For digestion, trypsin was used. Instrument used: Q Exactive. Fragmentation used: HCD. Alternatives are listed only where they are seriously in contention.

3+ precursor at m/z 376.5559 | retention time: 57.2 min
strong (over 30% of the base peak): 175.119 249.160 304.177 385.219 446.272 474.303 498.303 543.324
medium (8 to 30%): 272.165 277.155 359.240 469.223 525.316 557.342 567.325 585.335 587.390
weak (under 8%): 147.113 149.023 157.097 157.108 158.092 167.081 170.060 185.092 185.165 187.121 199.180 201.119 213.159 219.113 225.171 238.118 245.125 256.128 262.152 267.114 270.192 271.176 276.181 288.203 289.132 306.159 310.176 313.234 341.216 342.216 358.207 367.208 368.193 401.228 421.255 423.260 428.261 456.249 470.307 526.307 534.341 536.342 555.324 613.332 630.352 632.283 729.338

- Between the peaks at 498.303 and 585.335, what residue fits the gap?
  The gap comes to 87.032. The residue that fits is serine (S), residue mass 87.032.

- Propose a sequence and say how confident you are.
  RIDISPSALR
Certainty: 99%
Alternative assignments: none

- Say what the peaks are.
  {"157.10": "int(SP-CO)", "157.11": "y1-H2O", "158.09": "y1-NH3", "167.08": "int(SP-H2O)", "175.12": "y1", "185.09": "int(SP)", "238.12": "int(PSA-H2O)", "256.13": "int(PSA)", "270.19": "b2", "271.18": "y2-NH3", "272.17": "y5^2", "288.20": "y2", "342.22": "y3-NH3", "359.24": "y3", "367.21": "b3-H2O", "368.19": "b3-NH3", "385.22": "b3", "428.26": "y4-H2O", "446.27": "y4", "470.31": "a4", "498.30": "b4", "525.32": "y5-H2O", "543.32": "y5", "557.34": "a5", "567.33": "b5-H2O", "585.34": "b5", "613.33": "y6-NH3", "630.35": "y6"}
Likely co-fragmented peptide: RFPPYYMR (3+, m/z 377.19): b2 304.18, y2 306.16, b3 401.23, y3 469.22, y4 632.28, y5 729.34